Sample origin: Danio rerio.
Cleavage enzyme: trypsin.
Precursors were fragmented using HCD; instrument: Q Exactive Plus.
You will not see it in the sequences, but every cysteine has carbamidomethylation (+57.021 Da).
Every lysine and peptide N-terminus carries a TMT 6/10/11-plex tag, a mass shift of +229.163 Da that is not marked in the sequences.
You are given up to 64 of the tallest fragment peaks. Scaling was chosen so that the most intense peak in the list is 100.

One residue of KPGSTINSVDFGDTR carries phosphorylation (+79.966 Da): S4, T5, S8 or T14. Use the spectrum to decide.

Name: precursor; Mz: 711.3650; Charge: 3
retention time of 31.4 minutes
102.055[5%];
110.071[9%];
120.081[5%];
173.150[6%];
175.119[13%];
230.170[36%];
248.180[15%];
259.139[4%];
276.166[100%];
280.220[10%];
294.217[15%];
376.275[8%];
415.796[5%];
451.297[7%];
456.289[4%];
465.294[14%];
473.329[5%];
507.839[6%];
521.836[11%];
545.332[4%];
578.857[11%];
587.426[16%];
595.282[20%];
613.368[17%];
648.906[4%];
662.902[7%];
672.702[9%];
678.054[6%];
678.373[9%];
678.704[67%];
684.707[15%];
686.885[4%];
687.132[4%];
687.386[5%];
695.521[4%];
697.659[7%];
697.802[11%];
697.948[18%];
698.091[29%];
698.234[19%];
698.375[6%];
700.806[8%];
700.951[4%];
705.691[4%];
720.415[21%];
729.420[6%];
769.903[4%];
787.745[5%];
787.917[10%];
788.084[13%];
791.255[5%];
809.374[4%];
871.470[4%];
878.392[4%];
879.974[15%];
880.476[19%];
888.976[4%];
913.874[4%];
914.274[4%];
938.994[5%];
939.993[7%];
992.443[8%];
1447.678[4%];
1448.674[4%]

Putting the modification on S8 matches b(5) 2+ at 465.294, b(6) 2+ at 521.836 and b(7) 2+ at 578.857; putting it on T5 does not. When tested against b(5) 2+ at 465.294, b(6) 2+ at 521.836 and b(7) 2+ at 578.857, the placement at S8 holds and the placement at S4 does not. The modification must be on S8, not on T14, to fit y(2) at 276.166, y(5) at 595.282 and y(7) at 809.374. So it is S8: KPGSTINS(ph)VDFGDTR.

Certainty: 99%
Peak annotations: y(1) (175.119), y(2) (276.166), y(5) (595.282), y(7) (809.374), b(1) (587.426), b(1) 2+ (294.217), b(5) 2+ (465.294), b(6) 2+ (521.836), b(7) 2+ (578.857), y(2)-NH3 (259.139), y(8)-H3PO4 (878.392), y(9)-H3PO4 (992.443), y(14)-H3PO4 (1447.678), b(5)-H2O 2+ (456.289), b(8)-H3PO4 2+ (613.368), b(9)-H3PO4 2+ (662.902), b(10)-H3PO4 2+ (720.415), b(13)-H3PO4 2+ (879.974), parent-H3PO4 3+ (678.704), parent-NH3 3+ (705.691), immonium F (120.081), whole tag (230.170), b(13)-H3PO4 2+ M+1 (880.476), y(14)-H3PO4 M+1 (1448.674)